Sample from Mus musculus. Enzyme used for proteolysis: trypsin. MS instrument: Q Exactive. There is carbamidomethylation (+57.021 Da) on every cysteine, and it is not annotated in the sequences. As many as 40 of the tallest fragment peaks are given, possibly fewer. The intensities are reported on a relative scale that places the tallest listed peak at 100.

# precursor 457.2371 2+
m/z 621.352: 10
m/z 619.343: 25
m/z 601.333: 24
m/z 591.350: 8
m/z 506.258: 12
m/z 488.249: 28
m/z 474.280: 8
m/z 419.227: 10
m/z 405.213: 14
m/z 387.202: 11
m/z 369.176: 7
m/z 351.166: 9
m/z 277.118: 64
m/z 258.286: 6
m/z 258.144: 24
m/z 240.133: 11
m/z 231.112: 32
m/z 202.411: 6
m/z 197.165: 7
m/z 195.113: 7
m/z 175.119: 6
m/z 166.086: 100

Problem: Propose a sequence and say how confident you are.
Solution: KEFTLEF
Match confidence: secure
Other possibilities: nothing close

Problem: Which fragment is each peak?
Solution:
y1	166.086
y2-18	277.118
b4-18	488.249
b5	619.343
b2	258.144
b5-18	601.333
b3	405.213
b4	506.258
b3-18	387.202
b2-18	240.133
a5	591.350

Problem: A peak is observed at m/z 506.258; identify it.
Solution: The signal at m/z 506.258 is annotated b4: the first 4 residues (KEFT), charge 1+.